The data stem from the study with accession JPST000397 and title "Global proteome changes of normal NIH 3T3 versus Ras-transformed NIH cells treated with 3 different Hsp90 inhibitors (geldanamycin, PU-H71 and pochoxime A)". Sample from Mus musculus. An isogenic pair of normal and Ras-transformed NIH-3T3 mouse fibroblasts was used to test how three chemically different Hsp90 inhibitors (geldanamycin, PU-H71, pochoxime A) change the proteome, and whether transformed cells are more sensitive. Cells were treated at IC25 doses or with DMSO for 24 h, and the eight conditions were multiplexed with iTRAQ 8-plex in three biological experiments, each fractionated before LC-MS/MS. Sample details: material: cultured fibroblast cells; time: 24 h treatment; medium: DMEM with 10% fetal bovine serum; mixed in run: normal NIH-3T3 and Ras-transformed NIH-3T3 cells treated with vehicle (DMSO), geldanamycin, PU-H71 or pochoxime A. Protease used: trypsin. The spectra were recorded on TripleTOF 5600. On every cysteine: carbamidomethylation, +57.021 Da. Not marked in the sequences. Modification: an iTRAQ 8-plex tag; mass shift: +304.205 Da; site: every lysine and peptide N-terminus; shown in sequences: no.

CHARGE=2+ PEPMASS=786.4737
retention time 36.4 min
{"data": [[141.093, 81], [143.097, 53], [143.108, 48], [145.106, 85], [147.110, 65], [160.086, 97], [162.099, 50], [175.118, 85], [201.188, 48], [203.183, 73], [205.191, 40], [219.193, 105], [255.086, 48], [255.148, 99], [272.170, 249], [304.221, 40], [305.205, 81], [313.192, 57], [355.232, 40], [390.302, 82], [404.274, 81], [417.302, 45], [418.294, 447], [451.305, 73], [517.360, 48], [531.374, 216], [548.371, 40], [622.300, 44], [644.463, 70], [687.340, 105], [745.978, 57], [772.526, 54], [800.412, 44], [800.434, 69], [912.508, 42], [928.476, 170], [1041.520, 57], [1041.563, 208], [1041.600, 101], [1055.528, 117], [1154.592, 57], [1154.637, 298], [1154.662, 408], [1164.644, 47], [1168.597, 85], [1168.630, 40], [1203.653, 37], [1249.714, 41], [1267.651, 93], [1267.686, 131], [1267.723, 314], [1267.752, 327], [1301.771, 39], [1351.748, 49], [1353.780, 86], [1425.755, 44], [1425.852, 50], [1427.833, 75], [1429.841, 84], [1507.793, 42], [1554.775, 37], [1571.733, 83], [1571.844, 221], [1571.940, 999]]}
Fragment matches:
- y1, 175.118
- y2-NH3, 255.148
- y2, 272.170
- internal-IIQ, 355.232
- a1, 390.302
- b1, 418.294
- b2, 531.374
- b3, 644.463
- y6, 687.340
- b4, 772.526
- y7, 800.434
- y8, 928.476
- y9, 1041.563
- y10, 1154.662
- parent, 1571.940
Likeliest peptide: IIIQLSAQEPR, probability 99%
Theoretical neutral mass: 1570.9349 Da
Explained intensity: 45%
Bonds covered: 7 of 10
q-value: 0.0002
Taxon: Mus musculus
Measured neutral mass: 1570.933 Da